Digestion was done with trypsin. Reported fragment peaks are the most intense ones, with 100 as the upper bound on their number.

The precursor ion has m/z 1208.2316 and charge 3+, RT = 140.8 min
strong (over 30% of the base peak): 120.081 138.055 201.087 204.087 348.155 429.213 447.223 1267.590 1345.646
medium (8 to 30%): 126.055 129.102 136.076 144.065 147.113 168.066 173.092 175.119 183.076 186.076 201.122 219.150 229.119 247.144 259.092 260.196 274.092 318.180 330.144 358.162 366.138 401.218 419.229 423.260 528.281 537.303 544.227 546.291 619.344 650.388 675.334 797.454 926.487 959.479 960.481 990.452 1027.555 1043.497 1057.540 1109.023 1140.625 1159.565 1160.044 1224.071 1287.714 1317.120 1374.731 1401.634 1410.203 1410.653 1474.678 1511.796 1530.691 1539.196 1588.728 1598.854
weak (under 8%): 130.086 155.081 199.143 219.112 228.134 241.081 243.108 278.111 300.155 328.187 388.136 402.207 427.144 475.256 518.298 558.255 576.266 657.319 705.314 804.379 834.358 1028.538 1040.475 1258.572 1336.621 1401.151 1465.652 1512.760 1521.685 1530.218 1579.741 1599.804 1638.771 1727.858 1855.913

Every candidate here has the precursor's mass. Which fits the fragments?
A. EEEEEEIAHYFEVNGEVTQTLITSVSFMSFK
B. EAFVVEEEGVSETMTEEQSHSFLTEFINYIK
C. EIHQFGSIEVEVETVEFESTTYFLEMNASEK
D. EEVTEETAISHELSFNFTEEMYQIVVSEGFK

B, which is EAFVVEEEGVSETMTEEQSHSFLTEFINYIK. The b and y ions that match come to 3 for A, 30 for B, 1 for C and 4 for D.

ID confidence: 99%
Fragment annotation: 120.081 is immonium F, 129.102 is y1-H2O, 130.086 is y1-NH3, 136.076 is immonium Y, 147.113 is y1, 173.092 is a2, 183.076 is b2-H2O, 199.143 is int VV, 201.087 is b2, 201.122 is int VE-CO, 219.112 is int AF, 219.150 is int FV-CO, 228.134 is int IN, 229.119 is int VE, 241.081 is int EE-H2O, 247.144 is int FV, 259.092 is int EE, 260.196 is y2, 278.111 is int NY, 318.180 is int AFV, 328.187 is int VVE, 330.144 is b3-H2O, 348.155 is b3, 358.162 is int VEE, 388.136 is int EEE, 419.229 is a4, 423.260 is y3, 429.213 is b4-H2O, 447.223 is b4, 475.256 is int FVVE, 518.298 is a5, 528.281 is b5-H2O, 537.303 is y4, 546.291 is b5, 650.388 is y5, 657.319 is b6-H2O, 675.334 is b6, 797.454 is y6, 804.379 is b7, 926.487 is y7, 990.452 is b9, 1027.555 is y8, 1043.497 is y17 2+, 1109.023 is y18 2+, 1140.625 is y9, 1159.565 is y19 2+, 1224.071 is y20 2+, 1258.572 is y21-H2O 2+, 1267.590 is y21 2+, 1287.714 is y10, 1317.120 is y22 2+, 1336.621 is y23-H2O 2+, 1345.646 is y23 2+, 1374.731 is y11, 1401.151 is y24-H2O 2+, 1401.634 is y24-NH3 2+, 1465.652 is y25-H2O 2+, 1474.678 is y25 2+, 1511.796 is y12, 1530.691 is y26-NH3 2+, 1539.196 is y26 2+, 1579.741 is y27-H2O 2+, 1588.728 is y27 2+, 1855.913 is y15